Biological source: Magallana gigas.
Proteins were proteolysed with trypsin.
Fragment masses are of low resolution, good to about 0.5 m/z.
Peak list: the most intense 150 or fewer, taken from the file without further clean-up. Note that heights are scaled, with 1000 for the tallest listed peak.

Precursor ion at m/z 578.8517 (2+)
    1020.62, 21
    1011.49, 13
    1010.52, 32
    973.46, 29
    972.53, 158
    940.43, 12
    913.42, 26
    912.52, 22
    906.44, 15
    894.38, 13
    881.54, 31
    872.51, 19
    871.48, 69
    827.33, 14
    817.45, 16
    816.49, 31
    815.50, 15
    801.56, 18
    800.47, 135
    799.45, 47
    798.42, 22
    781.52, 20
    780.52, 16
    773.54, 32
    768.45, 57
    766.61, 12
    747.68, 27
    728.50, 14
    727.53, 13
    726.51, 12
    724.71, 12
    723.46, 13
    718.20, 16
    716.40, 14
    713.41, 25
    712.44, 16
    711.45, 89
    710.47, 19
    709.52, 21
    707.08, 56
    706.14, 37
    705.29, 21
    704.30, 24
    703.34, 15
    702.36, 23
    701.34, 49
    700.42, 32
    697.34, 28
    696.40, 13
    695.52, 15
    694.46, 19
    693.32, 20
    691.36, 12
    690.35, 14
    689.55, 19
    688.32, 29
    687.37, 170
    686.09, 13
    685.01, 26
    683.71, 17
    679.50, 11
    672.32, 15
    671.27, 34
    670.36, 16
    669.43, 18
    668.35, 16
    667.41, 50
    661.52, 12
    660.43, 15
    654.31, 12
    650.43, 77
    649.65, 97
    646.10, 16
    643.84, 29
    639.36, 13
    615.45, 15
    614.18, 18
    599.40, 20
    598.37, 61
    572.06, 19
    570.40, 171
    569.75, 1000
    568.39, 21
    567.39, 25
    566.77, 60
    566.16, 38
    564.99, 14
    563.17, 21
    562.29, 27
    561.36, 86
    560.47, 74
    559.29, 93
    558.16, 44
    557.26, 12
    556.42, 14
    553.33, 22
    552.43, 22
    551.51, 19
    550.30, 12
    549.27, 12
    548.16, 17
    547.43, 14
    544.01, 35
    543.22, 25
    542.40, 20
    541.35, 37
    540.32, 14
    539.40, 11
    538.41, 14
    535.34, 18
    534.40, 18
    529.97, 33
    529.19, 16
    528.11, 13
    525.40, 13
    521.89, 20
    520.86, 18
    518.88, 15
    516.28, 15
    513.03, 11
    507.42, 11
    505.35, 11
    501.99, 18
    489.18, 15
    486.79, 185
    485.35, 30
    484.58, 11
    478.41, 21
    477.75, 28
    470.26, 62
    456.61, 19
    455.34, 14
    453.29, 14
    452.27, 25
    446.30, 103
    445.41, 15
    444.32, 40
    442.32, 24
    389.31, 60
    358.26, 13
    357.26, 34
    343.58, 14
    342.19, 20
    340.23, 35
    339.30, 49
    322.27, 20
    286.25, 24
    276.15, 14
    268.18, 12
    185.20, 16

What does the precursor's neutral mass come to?
1155.689 Da, where the mass equals 2 times (m/z − 1.00728).

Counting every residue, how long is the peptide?
It has 11 residues.

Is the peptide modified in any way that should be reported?
Modifications to report: none.

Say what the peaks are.
y3 +LEK (389.31), y4 +G (446.30), y5 +I (559.29), y6 +Q (687.37), y7 +I (800.47), y8 +A (871.48), y9 +T (972.53), y9(2+) (486.79), b3 +ALT (286.25), b4 +A (357.26), b5 +I (470.26), b6 +Q (598.37), b7 +I (711.45), b8 +G (768.45), b9 +L (881.54), b10 +E (1010.52), y5-H2O (541.35), b5-H2O (452.27), b7-H2O (693.32), a5 (442.32), precursor-H2O(2+) (569.75), b6 13C (599.40), y6 13C (688.32), b7 13C (712.44), y7 13C (801.56), y8 13C (872.51), y9 13C (973.46), b10 13C (1011.49)

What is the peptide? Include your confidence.
ALTAIQIGLEK
ID confidence: firm
Other contenders: none

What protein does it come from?
Atrial natriuretic peptide receptor A (CGI_10023999, K1QGV1), residues 52 to 62.